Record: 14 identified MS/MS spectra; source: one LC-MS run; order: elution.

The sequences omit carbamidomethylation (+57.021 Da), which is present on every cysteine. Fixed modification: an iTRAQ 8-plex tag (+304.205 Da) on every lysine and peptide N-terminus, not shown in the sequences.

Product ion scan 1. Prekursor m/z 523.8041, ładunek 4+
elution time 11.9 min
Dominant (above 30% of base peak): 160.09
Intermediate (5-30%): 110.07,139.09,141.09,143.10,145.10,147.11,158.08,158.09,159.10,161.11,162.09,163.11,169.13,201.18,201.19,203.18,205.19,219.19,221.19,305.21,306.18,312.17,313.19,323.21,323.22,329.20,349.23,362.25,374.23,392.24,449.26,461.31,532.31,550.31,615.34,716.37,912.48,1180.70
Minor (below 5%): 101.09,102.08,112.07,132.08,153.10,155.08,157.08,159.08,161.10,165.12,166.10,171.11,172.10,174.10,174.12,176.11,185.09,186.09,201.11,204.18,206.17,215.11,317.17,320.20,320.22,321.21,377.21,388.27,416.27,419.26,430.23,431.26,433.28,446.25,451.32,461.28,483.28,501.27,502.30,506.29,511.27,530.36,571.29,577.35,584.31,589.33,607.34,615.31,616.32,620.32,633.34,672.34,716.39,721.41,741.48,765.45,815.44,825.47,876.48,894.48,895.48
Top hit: SGTTPKPVTNATPGR
Probability: 99%
Calculated mass: 2091.1898 Da
Explained peaks: 329.20 [y3]; 430.23 [y4]; 501.27 [y5]; 615.31 [y6]; 716.37 [y7]; 815.44 [y8]; 912.48 [y9]; 721.41 [y11++]; 392.24 [b1]; 449.26 [b2]; 550.31 [b3]; 1180.70 [b6]; 158.09 [y1-NH3]; 215.11 [y2-NH3]; 312.17 [y3-NH3]; 483.28 [y5-H2O]; 894.48 [y9-H2O]; 895.48 [y9-NH3]; 431.26 [b2-H2O]; 532.31 [b3-H2O]; 633.34 [b4-H2O]

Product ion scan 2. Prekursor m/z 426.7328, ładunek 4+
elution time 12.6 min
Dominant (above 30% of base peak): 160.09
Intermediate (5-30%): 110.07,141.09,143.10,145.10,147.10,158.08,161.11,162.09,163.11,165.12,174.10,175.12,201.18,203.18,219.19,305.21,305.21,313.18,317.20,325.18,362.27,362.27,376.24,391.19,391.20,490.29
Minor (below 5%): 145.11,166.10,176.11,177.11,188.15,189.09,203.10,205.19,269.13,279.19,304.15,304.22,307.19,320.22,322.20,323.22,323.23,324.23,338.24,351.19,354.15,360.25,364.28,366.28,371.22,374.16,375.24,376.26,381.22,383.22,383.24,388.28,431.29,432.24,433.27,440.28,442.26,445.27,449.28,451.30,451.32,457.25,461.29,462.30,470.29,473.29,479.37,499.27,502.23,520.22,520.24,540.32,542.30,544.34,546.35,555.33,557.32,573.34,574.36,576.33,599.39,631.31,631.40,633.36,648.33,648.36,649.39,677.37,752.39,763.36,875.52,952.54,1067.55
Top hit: ANFDKESER
Probability: 90%
Calculated mass: 1702.9100 Da; Protein's organism: Mus musculus
Explained peaks: 175.12 [y1]; 391.20 [y3]; 520.24 [y4]; 952.54 [y5]; 1067.55 [y6]; 490.29 [b2]; 752.39 [b4]; 502.23 [y4-H2O]; 648.36 [b6-H2O++]; 462.30 [a2]; 305.21 [intact tag]

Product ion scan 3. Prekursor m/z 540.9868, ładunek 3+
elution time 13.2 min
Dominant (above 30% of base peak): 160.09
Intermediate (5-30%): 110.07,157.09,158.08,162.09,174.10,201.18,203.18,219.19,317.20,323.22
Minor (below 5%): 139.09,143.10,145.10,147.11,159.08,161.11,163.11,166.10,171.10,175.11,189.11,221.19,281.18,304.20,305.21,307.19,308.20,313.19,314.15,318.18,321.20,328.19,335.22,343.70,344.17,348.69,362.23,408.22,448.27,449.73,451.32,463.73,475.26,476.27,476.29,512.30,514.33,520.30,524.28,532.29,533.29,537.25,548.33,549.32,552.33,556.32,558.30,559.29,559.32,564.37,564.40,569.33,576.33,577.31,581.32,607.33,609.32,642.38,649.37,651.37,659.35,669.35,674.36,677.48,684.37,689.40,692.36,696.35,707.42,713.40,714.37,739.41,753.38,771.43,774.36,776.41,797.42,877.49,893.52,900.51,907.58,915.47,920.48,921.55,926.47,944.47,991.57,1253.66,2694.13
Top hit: GNTHTEILK
Probability: 90%
Calculated mass: 1619.9456 Da; Protein's organism: Bos taurus
Explained peaks: 451.32 [y1]; 564.40 [y2]; 677.48 [y3]; 907.58 [y5]; 362.23 [b1]; 476.27 [b2]; 714.37 [b4]; 408.22 [b5++]; 944.47 [b6]; 559.32 [b3-H2O]; 348.69 [b4-H2O++]; 797.42 [b5-H2O]; 926.47 [b6-H2O]; 463.73 [b6-H2O++]; 577.31 [b8-NH3++]; 549.32 [a3]; 110.07 [imm. H]; 305.21 [intact tag]

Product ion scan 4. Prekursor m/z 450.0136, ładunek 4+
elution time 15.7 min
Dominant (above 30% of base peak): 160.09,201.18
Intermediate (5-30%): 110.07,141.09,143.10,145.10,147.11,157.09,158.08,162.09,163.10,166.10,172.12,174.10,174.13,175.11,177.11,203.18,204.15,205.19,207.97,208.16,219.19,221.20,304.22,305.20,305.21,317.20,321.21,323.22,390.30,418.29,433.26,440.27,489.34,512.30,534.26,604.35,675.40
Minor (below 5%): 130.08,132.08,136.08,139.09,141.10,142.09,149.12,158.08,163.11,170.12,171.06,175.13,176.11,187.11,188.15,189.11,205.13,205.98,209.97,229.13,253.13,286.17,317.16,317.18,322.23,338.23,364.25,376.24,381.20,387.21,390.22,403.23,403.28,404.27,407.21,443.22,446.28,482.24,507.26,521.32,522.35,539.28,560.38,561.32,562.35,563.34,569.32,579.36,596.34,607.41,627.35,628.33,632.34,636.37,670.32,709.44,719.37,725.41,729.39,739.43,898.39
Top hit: LAADVGKGSSQR
Probability: 90%
Calculated mass: 1796.0366 Da; Protein's organism: Mus musculus
Explained peaks: 390.22 [y3]; 534.26 [y5]; 512.30 [y7++]; 418.29 [b1]; 489.34 [b2]; 560.38 [b3]; 675.40 [b4]; 739.43 [b10-NH3++]; 390.30 [a1]

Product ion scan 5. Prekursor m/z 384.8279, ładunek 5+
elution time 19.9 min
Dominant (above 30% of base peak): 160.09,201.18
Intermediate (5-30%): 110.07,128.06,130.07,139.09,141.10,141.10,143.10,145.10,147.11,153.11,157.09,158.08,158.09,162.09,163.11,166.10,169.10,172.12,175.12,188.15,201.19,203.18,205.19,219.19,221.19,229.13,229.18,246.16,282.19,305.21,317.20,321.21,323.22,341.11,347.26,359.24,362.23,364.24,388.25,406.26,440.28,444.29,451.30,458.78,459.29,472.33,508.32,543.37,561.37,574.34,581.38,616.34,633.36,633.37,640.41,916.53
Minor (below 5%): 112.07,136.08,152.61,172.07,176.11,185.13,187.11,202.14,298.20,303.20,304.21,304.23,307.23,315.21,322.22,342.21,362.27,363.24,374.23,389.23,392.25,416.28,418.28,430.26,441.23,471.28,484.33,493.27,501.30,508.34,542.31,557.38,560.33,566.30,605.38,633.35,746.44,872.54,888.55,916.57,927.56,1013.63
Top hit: RGDIIGVEGNPGK
Probability: 90%
Calculated mass: 1919.1050 Da; Protein's organism: Mus musculus
Explained peaks: 508.34 [y2]; 605.38 [y3]; 303.20 [y3++]; 633.36 [b3]; 746.44 [b4]; 430.26 [b5++]; 916.57 [b6]; 458.78 [b6++]; 508.32 [b7++]; 246.16 [y2-NH3++]; 501.30 [b2-NH3]; 616.34 [b3-NH3]; 888.55 [a6]

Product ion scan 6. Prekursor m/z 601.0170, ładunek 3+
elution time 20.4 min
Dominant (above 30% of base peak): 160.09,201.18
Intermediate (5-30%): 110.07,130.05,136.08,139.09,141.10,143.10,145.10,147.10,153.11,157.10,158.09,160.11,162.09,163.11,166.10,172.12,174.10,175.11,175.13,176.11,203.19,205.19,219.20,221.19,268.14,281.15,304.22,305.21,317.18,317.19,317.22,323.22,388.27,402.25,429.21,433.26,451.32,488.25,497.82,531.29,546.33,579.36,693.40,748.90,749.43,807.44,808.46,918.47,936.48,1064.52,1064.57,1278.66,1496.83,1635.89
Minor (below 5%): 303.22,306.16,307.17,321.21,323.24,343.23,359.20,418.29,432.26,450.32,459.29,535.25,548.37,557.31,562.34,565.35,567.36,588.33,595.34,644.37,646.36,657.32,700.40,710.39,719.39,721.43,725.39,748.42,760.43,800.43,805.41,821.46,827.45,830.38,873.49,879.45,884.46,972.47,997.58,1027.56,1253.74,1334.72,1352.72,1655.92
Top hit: KQEYLEVQR
Probability: 90%
Calculated mass: 1800.0355 Da; Protein's organism: Mus musculus
Explained peaks: 402.25 [y3]; 531.29 [y4]; 644.37 [y5]; 807.44 [y6]; 936.48 [y7]; 497.82 [b3++]; 700.40 [b6++]; 918.47 [y7-H2O]; 1253.74 [b5-NH3]; 595.34 [p-NH3+++]; 136.08 [imm. Y]

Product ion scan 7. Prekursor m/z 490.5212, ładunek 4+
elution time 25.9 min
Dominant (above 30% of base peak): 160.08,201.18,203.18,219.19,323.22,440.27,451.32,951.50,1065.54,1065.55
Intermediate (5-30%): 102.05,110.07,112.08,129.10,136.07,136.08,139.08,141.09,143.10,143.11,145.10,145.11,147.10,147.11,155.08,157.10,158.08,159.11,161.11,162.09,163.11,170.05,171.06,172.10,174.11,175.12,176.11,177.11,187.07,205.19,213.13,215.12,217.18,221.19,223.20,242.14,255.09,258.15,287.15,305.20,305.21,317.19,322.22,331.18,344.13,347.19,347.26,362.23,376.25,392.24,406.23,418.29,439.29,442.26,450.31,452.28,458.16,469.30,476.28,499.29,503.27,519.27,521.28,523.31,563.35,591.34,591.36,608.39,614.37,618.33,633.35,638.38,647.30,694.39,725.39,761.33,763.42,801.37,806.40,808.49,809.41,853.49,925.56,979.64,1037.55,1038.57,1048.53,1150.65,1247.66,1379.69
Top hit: FRPMDNLSGGEK
Probability: 90%
Calculated mass: 1958.0505 Da; Protein's organism: Mus musculus
Explained peaks: 451.32 [y1]; 694.39 [y4]; 503.27 [y11+++]; 452.28 [b1]; 608.39 [b2]; 951.50 [b5]; 1065.55 [b6]; 1379.69 [b10]; 763.42 [y5-H2O]; 591.36 [b2-NH3]; 1048.53 [b6-NH3]; 1247.66 [b8-H2O]; 1037.55 [a6]; 102.05 [imm. E]; 305.21 [intact tag]

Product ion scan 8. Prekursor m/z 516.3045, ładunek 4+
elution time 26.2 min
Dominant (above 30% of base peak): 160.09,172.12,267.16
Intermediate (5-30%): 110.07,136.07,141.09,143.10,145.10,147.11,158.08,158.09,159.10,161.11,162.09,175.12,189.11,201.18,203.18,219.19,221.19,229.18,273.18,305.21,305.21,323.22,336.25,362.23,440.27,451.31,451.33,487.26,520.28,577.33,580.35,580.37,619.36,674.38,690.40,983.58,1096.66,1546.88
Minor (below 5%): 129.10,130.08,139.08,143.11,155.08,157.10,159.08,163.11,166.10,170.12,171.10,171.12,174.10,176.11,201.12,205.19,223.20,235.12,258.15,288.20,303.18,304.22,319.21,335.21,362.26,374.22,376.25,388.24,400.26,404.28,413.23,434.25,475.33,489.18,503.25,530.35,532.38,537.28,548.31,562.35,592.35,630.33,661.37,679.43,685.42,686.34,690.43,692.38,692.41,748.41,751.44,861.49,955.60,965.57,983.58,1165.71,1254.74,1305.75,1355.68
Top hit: LRQPPSISAEVEK
Probability: 90%
Calculated mass: 2061.2044 Da; Protein's organism: Mus musculus
Explained peaks: 451.33 [y1]; 580.35 [y2]; 679.43 [y3]; 400.26 [b4++]; 983.58 [b6]; 1096.66 [b7]; 592.35 [b8++]; 1254.74 [b9]; 692.41 [b10++]; 562.35 [y2-H2O]; 861.49 [y5-H2O]; 685.42 [b3-NH3]; 440.27 [b5-NH3++]; 965.57 [b6-H2O]; 1165.71 [b8-H2O]; 619.36 [b9-NH3++]; 955.60 [a6]; 305.21 [intact tag]

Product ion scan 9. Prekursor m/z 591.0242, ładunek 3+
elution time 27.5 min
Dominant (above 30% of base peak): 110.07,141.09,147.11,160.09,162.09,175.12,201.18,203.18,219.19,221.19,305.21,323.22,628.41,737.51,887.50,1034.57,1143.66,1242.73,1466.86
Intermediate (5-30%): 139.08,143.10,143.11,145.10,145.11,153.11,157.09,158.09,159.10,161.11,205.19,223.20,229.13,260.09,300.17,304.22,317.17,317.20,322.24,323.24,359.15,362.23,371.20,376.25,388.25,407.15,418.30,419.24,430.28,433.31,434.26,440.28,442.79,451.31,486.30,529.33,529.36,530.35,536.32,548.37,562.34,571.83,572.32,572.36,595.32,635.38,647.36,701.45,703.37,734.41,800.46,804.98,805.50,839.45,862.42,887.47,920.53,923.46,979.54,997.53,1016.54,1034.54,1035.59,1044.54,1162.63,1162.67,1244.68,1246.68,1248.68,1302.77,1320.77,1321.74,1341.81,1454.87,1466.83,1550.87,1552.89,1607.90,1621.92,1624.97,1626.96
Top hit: KFSGDVVLAAR
Probability: 99%
Calculated mass: 1770.0613 Da; Protein's organism: Mus musculus
Explained peaks: 175.12 [y1]; 317.20 [y3]; 430.28 [y4]; 628.41 [y6]; 800.46 [y8]; 887.50 [y9]; 1034.57 [y10]; 737.51 [b1]; 442.79 [b2++]; 486.30 [b3++]; 1143.66 [b5]; 1242.73 [b6]; 1341.81 [b7]; 1454.87 [b8]; 158.09 [y1-NH3]; 229.13 [y2-NH3]; 300.17 [y3-NH3]; 1016.54 [y10-H2O]; 260.09 [internal SGD]; 371.20 [internal GDVV]; 407.15 [internal FSGD]; 305.21 [intact tag]

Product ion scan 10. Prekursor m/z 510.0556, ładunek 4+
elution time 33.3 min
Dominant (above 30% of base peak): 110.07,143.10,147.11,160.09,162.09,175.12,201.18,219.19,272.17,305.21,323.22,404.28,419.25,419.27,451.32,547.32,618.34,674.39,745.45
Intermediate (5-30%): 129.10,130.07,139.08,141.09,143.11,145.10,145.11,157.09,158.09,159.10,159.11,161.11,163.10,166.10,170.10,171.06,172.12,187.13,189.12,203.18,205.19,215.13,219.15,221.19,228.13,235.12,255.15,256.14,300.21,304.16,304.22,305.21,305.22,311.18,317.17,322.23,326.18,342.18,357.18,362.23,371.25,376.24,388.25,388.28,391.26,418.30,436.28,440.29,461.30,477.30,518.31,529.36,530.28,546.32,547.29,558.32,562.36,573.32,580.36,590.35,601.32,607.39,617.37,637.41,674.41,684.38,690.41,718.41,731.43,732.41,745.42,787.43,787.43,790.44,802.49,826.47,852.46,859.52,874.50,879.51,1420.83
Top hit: NQALKEAGVFVPR
Probability: 99%
Calculated mass: 2036.1992 Da; Protein's organism: Mus musculus
Explained peaks: 175.12 [y1]; 272.17 [y2]; 518.31 [y4]; 617.37 [y5]; 674.39 [y6]; 745.45 [y7]; 419.25 [b1]; 547.32 [b2]; 618.34 [b3]; 731.43 [b4]; 1420.83 [b8]; 158.09 [y1-NH3]; 255.15 [y2-NH3]; 530.28 [b2-NH3]; 601.32 [b3-NH3]; 391.26 [a1]; 590.35 [a3]; 228.13 [internal AGV]; 304.16 [internal GVF]; 305.21 [intact tag]

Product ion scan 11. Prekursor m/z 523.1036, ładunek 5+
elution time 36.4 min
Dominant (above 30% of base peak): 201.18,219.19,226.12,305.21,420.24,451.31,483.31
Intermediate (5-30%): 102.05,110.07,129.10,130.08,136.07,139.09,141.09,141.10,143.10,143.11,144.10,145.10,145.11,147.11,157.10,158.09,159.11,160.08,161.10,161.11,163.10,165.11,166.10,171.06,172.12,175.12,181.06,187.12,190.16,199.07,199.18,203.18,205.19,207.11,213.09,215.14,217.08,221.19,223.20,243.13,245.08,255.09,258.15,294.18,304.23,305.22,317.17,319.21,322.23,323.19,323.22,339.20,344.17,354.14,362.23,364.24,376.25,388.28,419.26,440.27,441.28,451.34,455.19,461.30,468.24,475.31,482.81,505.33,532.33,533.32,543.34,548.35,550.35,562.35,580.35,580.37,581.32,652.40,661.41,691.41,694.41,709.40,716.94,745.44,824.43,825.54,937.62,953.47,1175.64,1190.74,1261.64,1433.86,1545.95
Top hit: DIKPQLELIEDEEK
Probability: 99%
Calculated mass: 2610.4884 Da; Protein's organism: Mus musculus
Explained peaks: 451.31 [y1]; 580.37 [y2]; 709.40 [y3]; 824.43 [y4]; 953.47 [y5]; 420.24 [b1]; 533.32 [b2]; 483.31 [b3++]; 1190.74 [b5]; 716.94 [b7++]; 1545.95 [b8]; 562.35 [y2-H2O]; 468.24 [y5-H2O++]; 581.32 [y7-H2O++]; 505.33 [a2]; 937.62 [a3]; 694.41 [internal PQLELI]; 305.21 [intact tag]

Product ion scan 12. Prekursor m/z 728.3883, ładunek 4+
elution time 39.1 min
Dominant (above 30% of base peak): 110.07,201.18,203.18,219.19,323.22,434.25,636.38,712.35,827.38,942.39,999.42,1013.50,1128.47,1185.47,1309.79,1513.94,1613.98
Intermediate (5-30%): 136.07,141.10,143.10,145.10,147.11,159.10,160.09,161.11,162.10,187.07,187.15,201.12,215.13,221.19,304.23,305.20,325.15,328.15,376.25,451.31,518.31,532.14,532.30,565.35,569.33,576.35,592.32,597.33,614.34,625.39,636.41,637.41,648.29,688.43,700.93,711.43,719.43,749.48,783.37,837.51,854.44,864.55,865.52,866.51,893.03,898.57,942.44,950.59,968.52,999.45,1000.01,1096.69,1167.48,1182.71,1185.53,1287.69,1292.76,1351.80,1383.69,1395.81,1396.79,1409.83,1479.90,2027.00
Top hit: EYDDNGEGITIFRPLHLANK
Probability: 98%
Calculated mass: 2909.5497 Da; Protein's organism: Mus musculus
Explained peaks: 451.31 [y1]; 565.35 [y2]; 749.48 [y4]; 1096.69 [y7]; 1613.98 [y11]; 576.35 [y12+++]; 434.25 [b1]; 597.33 [b2]; 712.35 [b3]; 827.38 [b4]; 1167.48 [b8-NH3]; 569.33 [a2]; 518.31 [internal TIFR]; 110.07 [imm. H]; 136.07 [imm. Y]

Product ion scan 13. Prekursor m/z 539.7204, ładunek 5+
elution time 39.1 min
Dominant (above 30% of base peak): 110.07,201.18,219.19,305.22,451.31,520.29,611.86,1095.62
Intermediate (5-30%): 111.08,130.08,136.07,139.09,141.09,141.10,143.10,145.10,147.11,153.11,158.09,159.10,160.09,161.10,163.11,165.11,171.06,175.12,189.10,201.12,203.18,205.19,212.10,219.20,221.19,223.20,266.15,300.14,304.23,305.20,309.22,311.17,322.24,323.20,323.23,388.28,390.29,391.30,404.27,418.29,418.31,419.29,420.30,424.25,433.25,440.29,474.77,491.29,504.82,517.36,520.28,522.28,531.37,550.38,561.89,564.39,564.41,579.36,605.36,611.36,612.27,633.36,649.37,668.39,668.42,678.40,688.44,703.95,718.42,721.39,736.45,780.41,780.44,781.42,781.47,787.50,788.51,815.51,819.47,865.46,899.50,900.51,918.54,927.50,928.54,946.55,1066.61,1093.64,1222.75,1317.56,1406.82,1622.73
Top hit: VKGDVDLALPNVEGDLK
Probability: 90%
Calculated mass: 2693.5732 Da; Protein's organism: Mus musculus
Explained peaks: 451.31 [y1]; 564.41 [y2]; 736.45 [y4]; 433.25 [y5++]; 504.82 [b4++]; 611.86 [b6++]; 1406.82 [b8]; 424.25 [y5-H2O++]; 946.55 [y6-H2O]

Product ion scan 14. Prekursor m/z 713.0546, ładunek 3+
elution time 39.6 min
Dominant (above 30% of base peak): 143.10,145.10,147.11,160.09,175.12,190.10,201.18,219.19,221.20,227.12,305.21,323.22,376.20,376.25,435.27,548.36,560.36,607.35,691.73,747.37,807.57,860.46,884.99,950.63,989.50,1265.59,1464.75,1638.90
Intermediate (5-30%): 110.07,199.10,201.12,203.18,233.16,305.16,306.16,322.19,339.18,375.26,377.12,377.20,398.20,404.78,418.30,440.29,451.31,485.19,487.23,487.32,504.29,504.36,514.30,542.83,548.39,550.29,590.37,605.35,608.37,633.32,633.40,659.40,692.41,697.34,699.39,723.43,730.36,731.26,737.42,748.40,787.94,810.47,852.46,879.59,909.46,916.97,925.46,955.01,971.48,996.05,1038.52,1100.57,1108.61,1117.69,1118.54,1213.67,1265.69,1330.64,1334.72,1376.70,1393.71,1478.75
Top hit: AKFEELNM[+15.9949]DLFR
Probability: 90%
Calculated mass: 2136.1499 Da; Protein's organism: Mus musculus
Explained peaks: 175.12 [y1]; 322.19 [y2]; 435.27 [y3]; 550.29 [y4]; 697.34 [y5]; 376.25 [b1]; 404.78 [b2++]; 542.83 [b4++]; 607.35 [b5++]; 305.16 [y2-NH3]; 747.37 [y6-CH4SO]; 860.46 [y7-CH4SO]; 989.50 [y8-CH4SO]; 1118.54 [y9-CH4SO]; 1638.90 [b9-CH4SO]; 691.73 [p-CH4SO+++]; 305.21 [intact tag]

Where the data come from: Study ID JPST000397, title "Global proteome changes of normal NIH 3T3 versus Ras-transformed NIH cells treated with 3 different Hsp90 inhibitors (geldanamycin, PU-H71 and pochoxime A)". The biological source of the sample is Mus musculus. An isogenic pair of normal and Ras-transformed NIH-3T3 mouse fibroblasts was used to test how three chemically different Hsp90 inhibitors (geldanamycin, PU-H71, pochoxime A) change the proteome, and whether transformed cells are more sensitive. Cells were treated at IC25 doses or with DMSO for 24 h, and the eight conditions were multiplexed with iTRAQ 8-plex in three biological experiments, each fractionated before LC-MS/MS. Protein digestion was performed with trypsin. The data come from TripleTOF 5600.